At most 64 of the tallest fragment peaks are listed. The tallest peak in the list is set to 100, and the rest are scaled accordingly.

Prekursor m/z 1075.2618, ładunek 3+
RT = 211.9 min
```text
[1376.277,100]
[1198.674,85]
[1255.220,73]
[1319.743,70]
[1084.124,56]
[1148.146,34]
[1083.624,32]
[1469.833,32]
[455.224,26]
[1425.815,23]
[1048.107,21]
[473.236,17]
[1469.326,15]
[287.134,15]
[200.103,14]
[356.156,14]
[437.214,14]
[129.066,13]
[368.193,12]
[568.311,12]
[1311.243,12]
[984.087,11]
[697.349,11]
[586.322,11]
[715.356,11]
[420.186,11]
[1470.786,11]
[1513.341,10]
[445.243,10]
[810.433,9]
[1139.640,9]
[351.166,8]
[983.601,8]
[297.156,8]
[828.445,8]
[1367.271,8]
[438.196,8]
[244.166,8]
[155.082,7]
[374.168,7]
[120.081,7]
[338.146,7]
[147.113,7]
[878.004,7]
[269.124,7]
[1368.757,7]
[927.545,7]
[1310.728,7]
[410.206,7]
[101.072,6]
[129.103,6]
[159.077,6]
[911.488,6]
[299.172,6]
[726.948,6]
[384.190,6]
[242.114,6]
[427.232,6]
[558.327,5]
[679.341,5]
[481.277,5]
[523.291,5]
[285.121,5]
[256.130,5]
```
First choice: GAASSVLELTEAELVTAEAVRSVWQRILPK
Posterior probability: 99%
Mods: none; Calculated mass: 3222.7612 Da; Precursor error: +0.7 ppm; Backbone bonds with an ion: 15 of 29; Protein match: Cytosolic 10-formyltetrahydrofolate dehydrogenase (ALDH1L1, O75891); Species: Homo sapiens; Precursor neutral mass: 3222.764 Da
Assignments:
a2: 101.072
b2: 129.066
y1-H2O: 129.103
y1: 147.113
internal-AS: 159.077
b3: 200.103
y2: 244.166
b4-H2O: 269.124
b4: 287.134
b5-H2O: 356.156
b5: 374.168
a6: 445.243
b6-H2O: 455.224
b6: 473.236
a7: 558.327
b7-H2O: 568.311
b7: 586.322
b8-H2O: 697.349
b8: 715.356
y12++: 726.948
b9-H2O: 810.433
b9: 828.445
b10-H2O: 911.488
y18++: 1048.107
y19++: 1083.624
y19++ iso1: 1084.124
y20-NH3++: 1139.640
y20++: 1148.146
y21++: 1198.674
y22++: 1255.220
y23-H2O++: 1310.728
y23++: 1319.743
y24-H2O++: 1367.271
y24++: 1376.277
y25++: 1425.815
y26++: 1469.326
y26++ iso1: 1469.833
b15: 1470.786

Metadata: The sample comes from Homo sapiens. Conditions of this sample: method: Q Exactive, LC-MS/MS. Proteins were digested with trypsin. Precursor fragmentation: HCD.